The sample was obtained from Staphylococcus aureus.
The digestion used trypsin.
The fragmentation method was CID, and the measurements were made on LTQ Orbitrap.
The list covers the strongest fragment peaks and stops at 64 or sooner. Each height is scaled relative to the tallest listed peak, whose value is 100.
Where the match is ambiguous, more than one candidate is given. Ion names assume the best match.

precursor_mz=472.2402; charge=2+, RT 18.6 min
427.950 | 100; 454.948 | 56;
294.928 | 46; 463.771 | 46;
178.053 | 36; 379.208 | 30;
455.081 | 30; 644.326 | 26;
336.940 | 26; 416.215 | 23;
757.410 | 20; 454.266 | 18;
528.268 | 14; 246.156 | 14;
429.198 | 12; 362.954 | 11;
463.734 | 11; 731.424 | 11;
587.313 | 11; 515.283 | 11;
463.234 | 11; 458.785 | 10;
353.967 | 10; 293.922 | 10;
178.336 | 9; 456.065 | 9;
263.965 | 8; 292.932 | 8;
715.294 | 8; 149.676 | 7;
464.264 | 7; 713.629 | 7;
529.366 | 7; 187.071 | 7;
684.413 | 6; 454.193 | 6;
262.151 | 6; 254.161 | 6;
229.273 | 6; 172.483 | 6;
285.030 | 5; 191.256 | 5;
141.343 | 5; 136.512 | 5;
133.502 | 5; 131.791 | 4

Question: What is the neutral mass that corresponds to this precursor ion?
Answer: 942.466 Da, where the mass equals 2 times (m/z − 1.00728).

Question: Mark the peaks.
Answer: 416.22 (y4); 515.28 (y5 +V); 644.33 (y6 +E); 757.41 (y7 +I); 379.21 (y7++); 187.07 (b2 +GE); 429.20 (b4 +IE); 528.27 (b5 +V); 463.23 (precursor-H2O++); 463.73 (precursor-H2O++ iso1)

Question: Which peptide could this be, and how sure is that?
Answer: GEIEVPGDK, probability 0.99